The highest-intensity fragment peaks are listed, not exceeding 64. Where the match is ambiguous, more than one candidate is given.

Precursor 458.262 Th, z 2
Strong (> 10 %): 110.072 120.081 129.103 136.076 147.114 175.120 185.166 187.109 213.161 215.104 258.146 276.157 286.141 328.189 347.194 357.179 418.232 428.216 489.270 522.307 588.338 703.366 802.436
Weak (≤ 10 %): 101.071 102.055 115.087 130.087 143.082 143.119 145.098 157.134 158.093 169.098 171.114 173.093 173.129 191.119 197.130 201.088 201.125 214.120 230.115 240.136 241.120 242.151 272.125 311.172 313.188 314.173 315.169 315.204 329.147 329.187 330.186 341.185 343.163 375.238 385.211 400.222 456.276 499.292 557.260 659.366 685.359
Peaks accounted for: y1 +K (147.114), y2 +E (276.157), y3 +A (347.194), y4 +A (418.232), y5 +A (489.270), y6 +V (588.338), y7 +D (703.366), y8 +V (802.436), b2 +LV (213.161), b3 +D (328.189), y1-H2O (129.103), y1-NH3 (130.087), y2-H2O (258.146), y3-H2O (329.187), y4-H2O (400.222), y7-H2O (685.359), a2 (185.166), int(AA-CO) (115.087), int(AA) (143.082), int(VA-CO) (143.119), int(VA) (171.114), int(AE-CO) (173.093), int(VD-CO) (187.109), int(AE) (201.088), int(AAA) (214.120), int(VD) (215.104), int(VAA) (242.151), int(AAE) (272.125), int(DVA) (286.141), int(VAAA) (313.188), int(VDV) (314.173), int(AAAE) (343.163), int(DVAA) (357.179), int(VDVA) (385.211), Imm-E (102.055)
Ranked matches:
1. LVDVAAAEK, 99%
PTMs: none
Chemical formula: C40H70N10O14
Matched intensity: 80%
Cleavages seen: 8 of 8
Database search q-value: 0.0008
Residues whose order the peaks leave open: none

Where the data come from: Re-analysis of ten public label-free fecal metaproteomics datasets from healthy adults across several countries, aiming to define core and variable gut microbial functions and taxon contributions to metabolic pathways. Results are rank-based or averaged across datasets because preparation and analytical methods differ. Recorded for this sample: organism: human gut metagenome; material: feces; clinical group: healthy. The protein sample was treated with trypsin for digestion. Measured on orbitrap (HCD).